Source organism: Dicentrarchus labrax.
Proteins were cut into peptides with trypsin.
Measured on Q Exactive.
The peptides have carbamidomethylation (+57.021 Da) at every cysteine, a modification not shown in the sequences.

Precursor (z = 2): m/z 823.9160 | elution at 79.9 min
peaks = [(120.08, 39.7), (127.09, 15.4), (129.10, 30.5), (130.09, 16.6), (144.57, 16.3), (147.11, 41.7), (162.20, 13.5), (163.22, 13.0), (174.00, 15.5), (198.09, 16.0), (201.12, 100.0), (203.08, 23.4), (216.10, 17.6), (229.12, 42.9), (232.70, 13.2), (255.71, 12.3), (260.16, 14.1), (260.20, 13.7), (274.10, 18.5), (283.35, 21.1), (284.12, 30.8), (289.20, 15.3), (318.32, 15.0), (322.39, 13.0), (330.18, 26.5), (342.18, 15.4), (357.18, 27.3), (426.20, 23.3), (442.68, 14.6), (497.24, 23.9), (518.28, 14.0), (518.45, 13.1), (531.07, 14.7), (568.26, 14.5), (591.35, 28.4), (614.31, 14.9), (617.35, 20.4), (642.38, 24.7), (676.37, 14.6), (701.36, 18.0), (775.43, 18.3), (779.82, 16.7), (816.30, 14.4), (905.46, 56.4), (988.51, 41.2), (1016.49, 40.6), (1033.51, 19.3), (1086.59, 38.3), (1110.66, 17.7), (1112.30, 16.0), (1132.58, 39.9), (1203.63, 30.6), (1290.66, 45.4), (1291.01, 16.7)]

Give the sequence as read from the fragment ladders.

With a charge of 2+, the precursor at m/z 823.9160 amounts to 1645.817 Da as a neutral molecule.

y ladder (C-terminus first), start = water + proton (19.018):
y1 147.11: +128.09 = K
y2 260.20: +113.09 = L/I
y4 518.28: +258.08 = a gap consistent with E + E
y5 617.35: +99.07 = V
y? 905.46: +288.11 = a gap that may be C(+57.02) + K (this step gives no order)
y? 1033.51: +128.05 = Q
y? 1132.58: +99.07 = V
y? 1203.63: +71.05 = A
y? 1290.66: +87.03 = S
End of the y ladder to MH+: 356.16 = an unread stretch

b ladder, read from the N-terminal end, beginning with a proton (1.007):
b2 229.12: +228.11 = a gap that may be D + L/I, or E + V, or M + P (this step gives no order)
b3 357.18: +128.06 = Q
b? 614.31: +257.13 = a gap that may be A + W, or E + K, or R + T (this step gives no order)

These steps get as far as <228.11>QSAVQ<288.11>V<258.08>LK, leaving the gaps open. Any L could be I.

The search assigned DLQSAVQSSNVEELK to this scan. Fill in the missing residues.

Gap 228.11 -> DL (228.111)
Gap 288.11 -> SSN (288.107)
Gap 258.08 -> EE (258.085)
The whole peptide comes to 1645.816 Da, against 1645.817 measured.

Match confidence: 99%
Labelled peaks: 201.12 a2; 905.46 y8; 1290.66 y12; 229.12 b2; 147.11 y1; 1016.49 y9-NH3; 1132.58 y10; 1203.63 y11; 129.10 y1-H2O; 357.18 b3; 497.24 b5-H2O; 426.20 b4-H2O; 617.35 y5; 1033.51 y9; 701.36 y13-NH3++; 216.10 int QS; 130.09 y1-NH3; 198.09 int QS-H2O; 614.31 b6; 518.28 y4; 260.20 y2